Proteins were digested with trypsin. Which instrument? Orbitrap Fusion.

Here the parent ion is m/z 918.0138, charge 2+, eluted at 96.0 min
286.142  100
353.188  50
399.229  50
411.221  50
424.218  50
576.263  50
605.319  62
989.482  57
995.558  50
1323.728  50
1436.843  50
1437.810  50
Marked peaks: b3 286.142, b4 399.229, y8 995.558, y11 1323.728, y12 1436.843
Likeliest peptide: LGDILSQLYIVSC(pam)VLK
How sure: very weak, 35%
Neutral mass: 1834.013 Da